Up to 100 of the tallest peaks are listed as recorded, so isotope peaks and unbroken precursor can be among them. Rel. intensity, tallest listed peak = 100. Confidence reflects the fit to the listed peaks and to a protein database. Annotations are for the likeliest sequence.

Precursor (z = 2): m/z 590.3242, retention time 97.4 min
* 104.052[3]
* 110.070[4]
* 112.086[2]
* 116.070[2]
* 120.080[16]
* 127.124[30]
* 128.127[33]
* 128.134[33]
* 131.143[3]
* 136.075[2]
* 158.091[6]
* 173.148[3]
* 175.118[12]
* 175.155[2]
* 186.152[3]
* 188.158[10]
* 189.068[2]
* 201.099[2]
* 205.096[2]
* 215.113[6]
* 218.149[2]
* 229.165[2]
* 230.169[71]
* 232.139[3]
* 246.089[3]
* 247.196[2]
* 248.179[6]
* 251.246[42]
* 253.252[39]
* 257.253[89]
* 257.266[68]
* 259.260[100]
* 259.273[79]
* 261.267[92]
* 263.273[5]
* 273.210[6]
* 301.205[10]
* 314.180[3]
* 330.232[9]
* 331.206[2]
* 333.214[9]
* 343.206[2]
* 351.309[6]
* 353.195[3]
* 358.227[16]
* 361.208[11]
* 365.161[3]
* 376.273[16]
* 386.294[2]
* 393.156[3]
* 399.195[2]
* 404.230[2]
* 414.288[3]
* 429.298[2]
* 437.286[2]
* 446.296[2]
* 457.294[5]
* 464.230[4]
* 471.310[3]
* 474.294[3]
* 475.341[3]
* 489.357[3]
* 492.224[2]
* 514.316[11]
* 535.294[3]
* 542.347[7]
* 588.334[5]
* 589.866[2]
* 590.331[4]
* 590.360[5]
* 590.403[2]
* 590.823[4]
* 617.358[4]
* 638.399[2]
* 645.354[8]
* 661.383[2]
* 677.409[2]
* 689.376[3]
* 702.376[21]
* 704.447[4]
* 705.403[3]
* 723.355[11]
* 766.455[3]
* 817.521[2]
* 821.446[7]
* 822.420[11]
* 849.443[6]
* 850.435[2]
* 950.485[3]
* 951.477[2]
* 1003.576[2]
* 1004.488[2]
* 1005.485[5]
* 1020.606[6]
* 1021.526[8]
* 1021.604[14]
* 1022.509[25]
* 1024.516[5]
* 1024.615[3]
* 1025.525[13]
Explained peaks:
175.118,y1 +R
232.139,y2 +G
331.206,y3 +V
535.294,y5 +GF
723.355,y7 +GM
822.420,y8 +V
358.227,b1 +[TMT6plex]-Q
457.294,b2 +V
514.316,b3 +G
645.354,b4 +M
702.376,b5 +G
849.443,b6 +F
158.091,y1-NH3
215.113,y2-NH3
314.180,y3-NH3
330.232,a1
429.298,a2
617.358,a4
821.446,a6
104.052,imm. M
112.086,imm. R-NH3
120.080,imm. F
230.169,whole tag
127.124,reporter ion
128.127,reporter ion
128.134,reporter ion
131.143,reporter ion
ID: [TMT6plex]-QVGMGFVGR - almost certain, 99%
Modified residues: a TMT 6/10/11-plex tag on the N-terminus
Error: -8.0 ppm
Intensity explained: 30%
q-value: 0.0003
Protein match: Peptidase S54 rhomboid domain-containing protein (MGAL_10B039153, A0A8B6CLZ0)
Location: 551-559
Residues the ladder does not order: none

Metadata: This sample is of Mytilus galloprovincialis origin. The sample: material: oocytes; multiplexed conditions: seawater control, DMSO 1.5 M, ethylene glycol 1.5 M, each cryoprotectant with flash freezing or monitored slow freezing; fraction: 7. Protein cleavage by trypsin. Measurements were performed with LTQ Orbitrap Elite as the instrument.